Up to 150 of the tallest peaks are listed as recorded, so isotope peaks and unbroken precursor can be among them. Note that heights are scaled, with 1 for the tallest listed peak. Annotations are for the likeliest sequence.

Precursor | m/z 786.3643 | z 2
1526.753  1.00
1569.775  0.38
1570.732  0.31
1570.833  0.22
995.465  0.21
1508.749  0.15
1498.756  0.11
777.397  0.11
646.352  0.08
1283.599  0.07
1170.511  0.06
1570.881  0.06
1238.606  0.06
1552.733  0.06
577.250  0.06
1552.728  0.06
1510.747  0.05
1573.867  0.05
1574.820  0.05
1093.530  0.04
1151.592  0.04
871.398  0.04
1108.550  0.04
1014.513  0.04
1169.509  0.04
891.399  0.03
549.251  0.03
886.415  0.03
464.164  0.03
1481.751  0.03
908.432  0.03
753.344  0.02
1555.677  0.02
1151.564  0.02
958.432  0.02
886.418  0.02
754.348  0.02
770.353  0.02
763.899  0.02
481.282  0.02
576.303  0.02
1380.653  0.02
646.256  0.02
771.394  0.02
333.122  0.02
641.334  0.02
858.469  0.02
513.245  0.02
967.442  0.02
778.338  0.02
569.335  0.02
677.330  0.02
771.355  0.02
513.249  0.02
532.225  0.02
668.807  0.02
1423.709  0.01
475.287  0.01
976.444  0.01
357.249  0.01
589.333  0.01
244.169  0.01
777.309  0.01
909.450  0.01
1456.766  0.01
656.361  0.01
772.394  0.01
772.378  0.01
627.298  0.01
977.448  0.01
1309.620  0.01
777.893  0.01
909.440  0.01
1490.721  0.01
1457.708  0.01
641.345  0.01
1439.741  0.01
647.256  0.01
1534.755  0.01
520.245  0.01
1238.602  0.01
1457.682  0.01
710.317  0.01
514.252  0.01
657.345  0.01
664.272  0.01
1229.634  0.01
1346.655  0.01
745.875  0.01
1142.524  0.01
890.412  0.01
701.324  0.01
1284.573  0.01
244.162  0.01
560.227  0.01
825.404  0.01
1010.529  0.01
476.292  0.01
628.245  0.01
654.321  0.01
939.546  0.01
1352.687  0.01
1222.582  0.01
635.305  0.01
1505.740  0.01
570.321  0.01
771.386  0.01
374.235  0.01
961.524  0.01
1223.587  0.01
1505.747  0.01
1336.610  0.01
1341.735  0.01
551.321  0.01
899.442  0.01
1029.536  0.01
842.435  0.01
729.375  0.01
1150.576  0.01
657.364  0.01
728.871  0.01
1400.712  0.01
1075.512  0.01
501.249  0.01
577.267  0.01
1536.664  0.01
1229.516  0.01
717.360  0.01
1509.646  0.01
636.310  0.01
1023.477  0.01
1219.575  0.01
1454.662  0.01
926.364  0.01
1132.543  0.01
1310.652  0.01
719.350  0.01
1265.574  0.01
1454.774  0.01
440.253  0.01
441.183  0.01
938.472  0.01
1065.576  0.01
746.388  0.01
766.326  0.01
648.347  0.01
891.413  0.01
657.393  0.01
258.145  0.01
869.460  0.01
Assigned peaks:
374.24: y3+ +VQK
475.29: y4+ +T
589.33: y5+ +N
646.35: y6+ +G
777.40: y7+ +M
908.43: y8+ +M
995.47: y9+ +S
1108.55: y10+ +I
1222.58: y11+ +N
677.33: y12++ +M
464.16: b4+
577.25: b5+ +I
664.27: b6+ +S
926.36: b8+ +MM
258.15: y2-NH3+
890.41: y8-H2O+
891.40: y8-NH3+
1336.61: y12-NH3+
668.81: y12-NH3++
560.23: b5-NH3+
777.31: b7-H2O+
549.25: a5+
891.41: y8-H2O+ M+1
909.44: y8+ M+1
1223.59: y11+ M+1
Proposed peptides:
- MSMNISMMGNTVQK (high, 99%)
Modified residues: none; Elemental formula: C62H110N18O21S4; Mass error: +10.5 ppm; Cleavages seen: 10 of 13; Observed mass: 1570.714 Da; Stretches of unproven order: M1-S2, V12-K14

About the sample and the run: Sample source (organism): Chryseobacterium nematophagum. Conditions of this sample: material: culture supernatant (secreted proteins); time: overnight culture; extract: TCA precipitation. The proteins underwent trypsin digestion. What were the spectra measured on? timsTOF HT.